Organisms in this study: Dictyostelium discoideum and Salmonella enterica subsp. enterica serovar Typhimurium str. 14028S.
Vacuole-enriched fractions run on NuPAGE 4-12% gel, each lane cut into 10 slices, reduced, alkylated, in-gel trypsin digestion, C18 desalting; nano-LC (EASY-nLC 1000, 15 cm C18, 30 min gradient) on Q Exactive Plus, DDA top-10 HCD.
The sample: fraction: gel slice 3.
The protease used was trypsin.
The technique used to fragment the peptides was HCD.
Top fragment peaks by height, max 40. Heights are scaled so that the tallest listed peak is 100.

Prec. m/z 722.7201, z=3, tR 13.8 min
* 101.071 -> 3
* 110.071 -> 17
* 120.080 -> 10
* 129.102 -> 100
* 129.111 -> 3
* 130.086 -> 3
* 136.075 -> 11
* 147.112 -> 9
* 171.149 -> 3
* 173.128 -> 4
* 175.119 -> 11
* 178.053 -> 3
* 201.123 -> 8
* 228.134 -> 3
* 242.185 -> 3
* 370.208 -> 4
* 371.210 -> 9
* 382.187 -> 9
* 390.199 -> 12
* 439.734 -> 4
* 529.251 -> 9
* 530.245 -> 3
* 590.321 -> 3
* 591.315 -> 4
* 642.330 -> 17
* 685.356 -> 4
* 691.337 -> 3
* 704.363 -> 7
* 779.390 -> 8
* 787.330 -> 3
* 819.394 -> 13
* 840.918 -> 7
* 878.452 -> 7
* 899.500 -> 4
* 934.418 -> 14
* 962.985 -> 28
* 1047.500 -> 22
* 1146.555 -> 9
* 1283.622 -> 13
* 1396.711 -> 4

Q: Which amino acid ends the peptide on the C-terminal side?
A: It is arginine (R).

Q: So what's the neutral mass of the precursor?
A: Applying (m/z − 1.00728) × 3 yields 2165.138 Da.

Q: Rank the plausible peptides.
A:
#1 IKPFHFIHVLDN[+0.9840]NTNVTR (confidence 95%)

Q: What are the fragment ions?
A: 962.99 (y(16) 2+), 1047.50 (y(9)), 642.33 (y(11) 2+), 110.07 (imm. H), 934.42 (y(8)), 819.39 (y(7)), 1283.62 (y(11)), 175.12 (y(1)), 120.08 (imm. F), 382.19 (internal-PFH), 1146.56 (y(10)), 529.25 (internal-PFHF), 201.12 (internal-VT), 779.39 (internal-PFHFIH), 840.92 (y(14) 2+), 704.36 (y(6)), 173.13 (internal-VT-CO), 1396.71 (y(12)), 242.19 (b(2)), 129.11 (imm. R), 590.32 (y(5))

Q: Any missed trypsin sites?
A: It has none.

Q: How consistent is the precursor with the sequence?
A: The error is +0.1 ppm relative to the theoretical m/z of 722.7200.

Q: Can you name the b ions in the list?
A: b2.

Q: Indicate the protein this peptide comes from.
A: Major vault protein alpha (mvpA, P34118, Dictyostelium discoideum), residues 10 to 27.